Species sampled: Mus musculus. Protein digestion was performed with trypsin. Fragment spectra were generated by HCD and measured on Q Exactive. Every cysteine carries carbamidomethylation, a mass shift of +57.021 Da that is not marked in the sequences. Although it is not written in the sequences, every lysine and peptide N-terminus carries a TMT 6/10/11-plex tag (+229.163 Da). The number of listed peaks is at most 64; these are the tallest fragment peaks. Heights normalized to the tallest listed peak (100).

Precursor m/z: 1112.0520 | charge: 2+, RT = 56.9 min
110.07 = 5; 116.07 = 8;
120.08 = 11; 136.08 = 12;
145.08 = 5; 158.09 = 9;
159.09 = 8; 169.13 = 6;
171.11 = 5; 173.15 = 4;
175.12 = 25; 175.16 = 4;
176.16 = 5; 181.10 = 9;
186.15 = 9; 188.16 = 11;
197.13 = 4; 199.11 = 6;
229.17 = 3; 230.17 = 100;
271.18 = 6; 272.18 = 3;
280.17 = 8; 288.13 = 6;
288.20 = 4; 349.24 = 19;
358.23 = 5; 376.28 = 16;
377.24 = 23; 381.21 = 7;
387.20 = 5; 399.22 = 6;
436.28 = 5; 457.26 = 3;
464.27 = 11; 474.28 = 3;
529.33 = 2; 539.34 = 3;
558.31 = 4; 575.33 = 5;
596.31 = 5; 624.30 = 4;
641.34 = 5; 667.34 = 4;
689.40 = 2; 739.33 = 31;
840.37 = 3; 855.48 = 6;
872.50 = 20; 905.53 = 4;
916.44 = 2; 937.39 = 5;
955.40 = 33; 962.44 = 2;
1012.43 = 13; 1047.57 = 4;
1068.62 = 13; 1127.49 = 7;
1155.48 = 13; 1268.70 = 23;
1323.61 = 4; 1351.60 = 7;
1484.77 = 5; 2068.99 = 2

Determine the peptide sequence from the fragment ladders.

Converting the precursor at m/z 1112.0520 (2+) to neutral mass gives 2222.089 Da.

The y ladder begins at 19.018 (water plus a proton) and is read from the C-terminus:
y1 175.12: +156.10 = R
y2 288.20: +113.08 = L/I
y3 474.28: +186.08 = W
y4 575.33: +101.05 = T
y 872.50: +297.17 = a stretch of undetermined residues
y 1068.62: +196.12 = a gap, perhaps P + V
y 1268.70: +200.08 = a gap, perhaps A + E
y 1484.77: +216.07 = a gap, perhaps D + T, or E + S
Subtract the last y ion from the whole peptide (MH+): 738.33 = a stretch of undetermined residues

The b ladder begins at 1.007 (a proton) and is read from the N-terminus:
b1 377.24: +376.23 = F with the terminal +229.16
b2 464.27: +87.03 = S
b3 624.30: +160.03 = C(+57.02)
b4 739.33: +115.03 = D
b5 840.37: +101.04 = T
b6 955.40: +115.03 = D
b7 1012.43: +57.03 = G
b8 1155.48: +143.05 = E(+14.02)
b10 1351.60: +196.12 = a gap, perhaps P + V

Putting the steps together: FSCDTDGE[+14.0157]<196.12><297.17>TWLR. This is not a full sequence. L stands for leucine or isoleucine, which have the same mass.

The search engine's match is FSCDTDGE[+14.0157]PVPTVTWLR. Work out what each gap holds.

PV weighs 196.121, for the gap of 196.12.
PTV weighs 297.169, for the gap of 297.17.
The whole peptide comes to 2222.088 Da, against 2222.089 measured.

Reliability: 0.90
Assignments: immonium F = 120.08, y1-NH3 = 158.09, immonium W = 159.09, internal PV-CO = 169.13, internal PT-CO = 171.11, y1 = 175.12, internal PT-H2O = 181.10, internal PV = 197.13, internal PT = 199.11, tag ion = 230.17, y2-NH3 = 271.18, internal TW = 288.13, y2 = 288.20, a1 = 349.24, b1 = 377.24, internal PTVT = 399.22, a2 = 436.28, y3-NH3 = 457.26, b2 = 464.27, y3 = 474.28, y4-NH3 = 558.31, y4 = 575.33, a3 = 596.31, b3 = 624.30, b4 = 739.33, b5 = 840.37, y7-NH3 = 855.48, y7 = 872.50, b6-H2O = 937.39, b6 = 955.40, b7 = 1012.43, y9 = 1068.62, a8 = 1127.49, b8 = 1155.48, y11 = 1268.70, a10 = 1323.61, b10 = 1351.60, y13 = 1484.77